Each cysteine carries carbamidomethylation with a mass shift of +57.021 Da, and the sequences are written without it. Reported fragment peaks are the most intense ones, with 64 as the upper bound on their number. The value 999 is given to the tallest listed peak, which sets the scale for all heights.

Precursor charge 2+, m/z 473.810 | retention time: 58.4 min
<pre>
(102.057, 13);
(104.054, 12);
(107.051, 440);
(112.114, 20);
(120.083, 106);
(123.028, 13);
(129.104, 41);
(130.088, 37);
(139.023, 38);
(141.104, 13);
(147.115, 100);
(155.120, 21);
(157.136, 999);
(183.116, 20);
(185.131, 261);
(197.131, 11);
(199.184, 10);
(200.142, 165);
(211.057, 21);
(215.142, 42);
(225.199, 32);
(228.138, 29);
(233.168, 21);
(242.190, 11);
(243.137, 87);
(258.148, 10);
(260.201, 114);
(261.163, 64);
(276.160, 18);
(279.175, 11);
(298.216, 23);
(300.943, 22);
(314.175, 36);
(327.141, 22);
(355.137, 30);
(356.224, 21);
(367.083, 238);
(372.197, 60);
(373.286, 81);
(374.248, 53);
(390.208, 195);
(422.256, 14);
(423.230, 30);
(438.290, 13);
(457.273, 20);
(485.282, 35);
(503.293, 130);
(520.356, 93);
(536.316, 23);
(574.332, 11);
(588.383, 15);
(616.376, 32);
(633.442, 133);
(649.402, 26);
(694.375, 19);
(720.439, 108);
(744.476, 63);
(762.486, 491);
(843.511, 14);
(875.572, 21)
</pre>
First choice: AIELFLIK
How sure: high, 99%
Also possible: none
Modifications: none
Monoisotopic mass: 945.5899 Da
Matched intensity: 68%
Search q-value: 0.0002
Neutral mass: 945.605 Da
Order taken from the database: none
Fragment matches: 102.057 -> imm(E), 120.083 -> imm(F), 129.104 -> y1-H2O, 130.088 -> y1-NH3, 147.115 -> y1, 157.136 -> a2, 185.131 -> b2, 215.142 -> int IE-CO, 233.168 -> int LF-CO, 242.190 -> y2-H2O, 243.137 -> int IE, 260.201 -> y2, 261.163 -> int LF, 314.175 -> b3, 356.224 -> int IEL, 372.197 -> int ELF-H2O, 373.286 -> y3, 374.248 -> int LFL, 390.208 -> int ELF, 438.290 -> y7^2+, 503.293 -> int IELF, 520.356 -> y4, 574.332 -> b5, 633.442 -> y5, 744.476 -> y6-H2O, 762.486 -> y6, 875.572 -> y7
Likely co-fragmented peptide: NIALLFEK, charge 2, m/z 474.29; its peaks: 228.138 -> b2, 276.160 -> y2, 423.230 -> y3, 536.316 -> y4, 649.402 -> y5, 720.439 -> y6

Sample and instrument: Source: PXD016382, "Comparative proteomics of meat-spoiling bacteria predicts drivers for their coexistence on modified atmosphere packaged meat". Digestion protease: trypsin. Fragmentation was carried out by HCD, with Q Exactive HF-X as the instrument.